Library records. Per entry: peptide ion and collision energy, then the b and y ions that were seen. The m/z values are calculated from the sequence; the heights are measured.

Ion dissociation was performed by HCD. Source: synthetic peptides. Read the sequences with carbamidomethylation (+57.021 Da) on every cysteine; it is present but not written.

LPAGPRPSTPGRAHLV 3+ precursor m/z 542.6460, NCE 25
118.086[15] y(1)
211.144[193] b(2)
231.170[67] y(2)
282.181[45] b(3)
296.682[12] b(6)²⁺
339.203[36] b(4)
368.229[4] y(3)
375.224[134] y(7)²⁺
425.748[7] y(8)²⁺
439.248[70] b(9)²⁺
517.791[5] y(10)²⁺
592.357[6] b(6)
644.368[110] y(12)²⁺
652.389[11] y(6)
672.878[267] y(13)²⁺
698.384[267] b(14)²⁺
708.397[999] y(14)²⁺
749.442[82] y(7)
754.926[46] b(15)²⁺
756.923[605] y(15)²⁺
877.489[29] b(9)
1034.574[5] y(10)

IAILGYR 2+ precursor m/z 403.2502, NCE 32
175.119[314] y(1)
185.128[612] b(2)
254.648[11] y(4)²⁺
298.213[95] b(3)
311.190[8] y(5)²⁺
338.182[33] y(2)
395.204[699] y(3)
508.288[999] y(4)
621.372[922] y(5)
692.409[749] y(6)

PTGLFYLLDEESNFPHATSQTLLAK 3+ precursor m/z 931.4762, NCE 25
147.113[110] y(1)
199.108[176] b(2)
218.150[107] y(2)
256.129[169] b(3)
369.213[574] b(4)
516.282[400] b(5)
583.830[329] y(11)²⁺
657.364[127] y(12)²⁺
679.345[373] b(6)
757.902[166] y(14)²⁺
792.429[322] b(7)
822.423[202] y(15)²⁺
861.504[136] y(8)
886.944[347] y(16)²⁺
905.513[320] b(8)
944.458[999] y(17)²⁺
1001.000[974] y(18)²⁺
1020.540[188] b(9)
1057.542[778] y(19)²⁺
1139.073[700] y(20)²⁺
1166.653[430] y(11)
1212.608[575] y(21)²⁺
1297.661[238] y(23)²⁺

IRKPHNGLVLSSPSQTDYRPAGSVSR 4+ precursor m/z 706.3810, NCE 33
175.119[87] y(1)
262.151[14] y(2)
270.192[46] b(2)
316.703[80] b(5)²⁺
373.725[81] b(6)²⁺
398.287[34] b(3)
402.235[110] b(7)²⁺
458.777[725] b(8)²⁺
496.767[696] y(9)²⁺
505.273[16] y(5)
507.587[117] y(14)³⁺
508.312[731] b(9)²⁺
536.597[26] y(15)³⁺
554.281[15] y(10)²⁺
564.854[289] b(10)²⁺
604.805[49] y(11)²⁺
608.370[104] b(11)²⁺
632.399[85] b(5)
651.886[90] b(12)²⁺
668.834[54] y(12)²⁺
673.363[136] y(7)
712.350[126] y(13)²⁺
746.442[21] b(6)
760.876[663] y(14)²⁺
803.464[26] b(7)
804.392[389] y(15)²⁺
847.908[999] y(16)²⁺
904.450[883] y(17)²⁺
915.995[30] b(17)²⁺
953.984[426] y(18)²⁺
992.527[80] y(9)
1010.527[38] y(19)²⁺
1015.616[51] b(9)
1039.037[80] y(20)²⁺
1096.059[31] y(21)²⁺

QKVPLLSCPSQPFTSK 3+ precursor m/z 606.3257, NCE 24
147.113[33] y(1)
234.145[34] y(2)
257.161[12] b(2)
283.687[10] b(5)²⁺
290.160[20] y(5)²⁺
335.193[32] y(3)
340.229[46] b(6)²⁺
356.229[58] b(3)
383.745[35] b(7)²⁺
446.232[494] y(8)²⁺
463.760[115] b(8)²⁺
482.261[15] y(4)
512.286[5] b(9)²⁺
526.247[204] y(9)²⁺
555.802[16] b(10)²⁺
566.366[55] b(5)
569.763[32] y(10)²⁺
579.314[261] y(5)
619.832[14] b(11)²⁺
626.306[18] y(11)²⁺
668.358[10] b(12)²⁺
679.450[91] b(6)
707.372[49] y(6)
731.374[64] y(13)²⁺
741.892[6] b(13)²⁺
766.482[77] b(7)
780.908[32] y(14)²⁺
794.404[83] y(7)
844.956[5] y(15)²⁺
891.457[999] y(8)
926.513[94] b(8)
1051.488[64] y(9)
1138.520[75] y(10)
1251.604[7] y(11)

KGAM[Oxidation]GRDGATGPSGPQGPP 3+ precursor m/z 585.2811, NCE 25
116.071[26] y(1)
213.123[529] y(2)
270.145[197] y(3)
481.230[15] b(10)²⁺
601.783[34] b(13)²⁺
630.294[123] b(14)²⁺
639.310[14] y(7)
678.820[26] b(15)²⁺
742.849[528] b(16)²⁺
771.360[999] b(17)²⁺

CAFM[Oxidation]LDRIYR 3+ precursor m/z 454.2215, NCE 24
175.119[26] y(1)
232.075[132] b(2)
304.187[66] y(4)²⁺
338.182[6] y(2)
361.701[44] y(5)²⁺
379.143[31] b(3)
418.243[123] y(6)²⁺
451.266[21] y(3)
491.761[239] y(7)²⁺
526.179[5] b(4)
565.295[999] y(8)²⁺
600.813[357] y(9)²⁺
607.367[13] y(4)
722.394[16] y(5)

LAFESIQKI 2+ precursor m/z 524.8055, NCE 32
132.102[147] y(1)
185.128[796] b(2)
260.197[527] y(2)
332.197[121] b(3)
388.255[292] y(3)
432.745[94] y(7)²⁺
461.239[38] b(4)
501.340[115] y(4)
548.271[88] b(5)
588.372[723] y(5)
661.356[18] b(6)
717.414[468] y(6)
789.414[24] b(7)
864.483[999] y(7)
917.509[64] b(8)
935.520[565] y(8)

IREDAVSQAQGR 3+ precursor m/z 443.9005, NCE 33
175.119[263] y(1)
232.140[183] y(2)
360.199[290] y(3)
386.203[72] b(7)²⁺
431.236[721] y(4)
514.262[497] b(4)
559.295[208] y(5)
585.299[999] b(5)
646.327[599] y(6)
684.367[373] b(6)
771.400[97] b(7)

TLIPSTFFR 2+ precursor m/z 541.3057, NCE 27
175.119[8] y(1)
215.139[719] b(2)
285.655[1] y(4)²⁺
322.187[4] y(2)
328.223[96] b(3)
329.171[1] y(5)²⁺
377.698[308] y(6)²⁺
434.240[110] y(7)²⁺
469.256[7] y(3)
570.303[17] y(4)
657.336[42] y(5)
754.388[999] y(6)
867.472[115] y(7)
980.556[1] y(8)

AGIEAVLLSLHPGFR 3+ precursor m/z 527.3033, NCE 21
129.066[27] b(2)
175.119[4] y(1)
238.634[4] y(4)²⁺
242.150[189] b(3)
307.164[20] y(5)²⁺
363.706[21] y(6)²⁺
371.193[137] b(4)
379.209[3] y(3)
407.222[172] y(7)²⁺
442.230[97] b(5)
463.764[205] y(8)²⁺
476.262[103] y(4)
520.306[416] y(9)²⁺
541.298[74] b(6)
552.824[12] b(11)²⁺
569.840[449] y(10)²⁺
605.359[753] y(11)²⁺
613.320[49] y(5)
654.382[41] b(7)
669.880[999] y(12)²⁺
726.422[86] y(13)²⁺
754.933[128] y(14)²⁺
767.466[20] b(8)
813.437[36] y(7)
854.498[4] b(9)
926.521[18] y(8)
1039.605[6] y(9)